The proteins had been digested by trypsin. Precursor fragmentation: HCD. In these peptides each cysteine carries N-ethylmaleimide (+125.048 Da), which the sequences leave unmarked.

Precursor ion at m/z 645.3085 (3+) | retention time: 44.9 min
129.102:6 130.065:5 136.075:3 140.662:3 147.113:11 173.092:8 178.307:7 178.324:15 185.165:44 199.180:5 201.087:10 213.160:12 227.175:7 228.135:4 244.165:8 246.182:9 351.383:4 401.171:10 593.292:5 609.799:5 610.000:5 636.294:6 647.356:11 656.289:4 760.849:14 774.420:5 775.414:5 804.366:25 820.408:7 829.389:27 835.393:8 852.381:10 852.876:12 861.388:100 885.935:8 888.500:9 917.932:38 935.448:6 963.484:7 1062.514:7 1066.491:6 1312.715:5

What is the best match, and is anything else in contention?
VLNSGPHYMDGQM(ox)LEVK
Reliability: 0.95

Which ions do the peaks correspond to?
- y(1)-H2O, 129.102
- immonium Y, 136.075
- y(1), 147.113
- a(2), 185.165
- b(2), 213.160
- internal LN, 228.135
- y(2), 246.182
- y(13)++, 760.849
- y(14)++, 804.366
- y(15)-CH4SO++, 829.389
- y(15)-H2O++, 852.381
- y(15)-NH3++, 852.876
- y(15)++, 861.388
- y(16)-CH4SO++, 885.935
- y(16)++, 917.932
- y(8), 935.448
- y(9), 1066.491

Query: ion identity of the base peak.
m/z 861.388, ion y(15)++, the last 15 residues (NSGPHYMDGQMLEVK), charge 2+.

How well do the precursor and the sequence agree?
The expected m/z is 645.3097, making the error -1.9 ppm.